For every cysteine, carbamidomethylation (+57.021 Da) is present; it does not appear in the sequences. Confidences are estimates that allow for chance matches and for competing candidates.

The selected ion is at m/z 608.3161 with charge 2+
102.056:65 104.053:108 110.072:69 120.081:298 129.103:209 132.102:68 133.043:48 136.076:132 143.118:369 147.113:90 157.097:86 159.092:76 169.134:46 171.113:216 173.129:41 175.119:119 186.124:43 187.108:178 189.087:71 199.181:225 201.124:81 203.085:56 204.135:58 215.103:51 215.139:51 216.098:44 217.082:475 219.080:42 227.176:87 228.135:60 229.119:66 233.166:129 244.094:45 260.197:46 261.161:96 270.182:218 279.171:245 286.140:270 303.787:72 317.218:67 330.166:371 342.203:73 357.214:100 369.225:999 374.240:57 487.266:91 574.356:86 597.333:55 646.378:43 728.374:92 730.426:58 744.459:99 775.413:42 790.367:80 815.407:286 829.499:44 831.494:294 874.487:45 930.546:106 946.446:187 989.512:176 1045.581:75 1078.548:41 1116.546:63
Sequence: VGLMSMIDPPR
Certainty: 99%
Mods: none
Monoisotopic mass: 1214.6152 Da
Error: +2.1 ppm
Share of listed intensity explained: 29%
Bond coverage: 8 of 10
Measured neutral mass: 1214.618 Da
Termini: one end was not made by the enzyme
Order taken from the database: I7-D8
Labelled peaks:
175.12 y1
369.23 y3
597.33 y5
728.37 y6
815.41 y7
946.45 y8
1116.55 y10
157.10 b2
270.18 b3
129.10 a2
104.05 M immonium

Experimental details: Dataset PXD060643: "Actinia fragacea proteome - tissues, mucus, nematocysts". Organism(s): Actinia fragacea. Recorded for this sample: extract: SDT buffer protein extract, trypsin digest. Proteins were cut into peptides with trypsin. Instrument: Q Exactive HF; fragmentation: HCD.